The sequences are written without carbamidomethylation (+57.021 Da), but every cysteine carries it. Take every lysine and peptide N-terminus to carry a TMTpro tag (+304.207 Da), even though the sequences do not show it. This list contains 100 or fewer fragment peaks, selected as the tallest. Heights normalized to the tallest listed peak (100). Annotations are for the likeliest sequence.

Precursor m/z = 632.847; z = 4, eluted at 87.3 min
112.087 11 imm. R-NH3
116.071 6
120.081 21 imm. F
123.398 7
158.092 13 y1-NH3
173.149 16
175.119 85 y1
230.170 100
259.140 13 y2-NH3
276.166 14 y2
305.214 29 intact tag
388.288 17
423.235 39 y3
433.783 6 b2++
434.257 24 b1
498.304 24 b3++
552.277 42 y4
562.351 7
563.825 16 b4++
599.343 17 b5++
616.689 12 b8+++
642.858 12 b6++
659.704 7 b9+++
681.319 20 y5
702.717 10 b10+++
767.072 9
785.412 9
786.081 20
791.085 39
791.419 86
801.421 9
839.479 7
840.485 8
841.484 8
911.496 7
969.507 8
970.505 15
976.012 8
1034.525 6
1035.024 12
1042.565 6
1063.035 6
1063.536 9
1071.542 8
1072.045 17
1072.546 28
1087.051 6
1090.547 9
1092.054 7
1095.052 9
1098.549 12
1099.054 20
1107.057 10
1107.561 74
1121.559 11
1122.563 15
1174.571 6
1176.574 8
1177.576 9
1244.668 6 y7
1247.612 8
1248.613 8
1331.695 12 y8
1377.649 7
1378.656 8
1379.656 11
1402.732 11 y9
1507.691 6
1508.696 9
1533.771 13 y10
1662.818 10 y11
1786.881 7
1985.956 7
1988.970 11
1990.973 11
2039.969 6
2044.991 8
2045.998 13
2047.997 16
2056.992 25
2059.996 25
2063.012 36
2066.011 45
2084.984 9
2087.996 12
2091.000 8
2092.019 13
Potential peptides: {"EKEMASMKEEFTR": "confident, 99%"}
Mods: only the fixed ones | Intensity explained: 32% | Cleavages seen: 11 of 12 | Source protein: Myosin-7 (MYH7, P12883) | Protein positions: 846-858

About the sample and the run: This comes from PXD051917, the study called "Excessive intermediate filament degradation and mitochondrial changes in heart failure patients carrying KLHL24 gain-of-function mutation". The sample analysed here came from Homo sapiens. Proteolysis was carried out with trypsin. Precursors were fragmented using HCD; instrument: Orbitrap Exploris 480.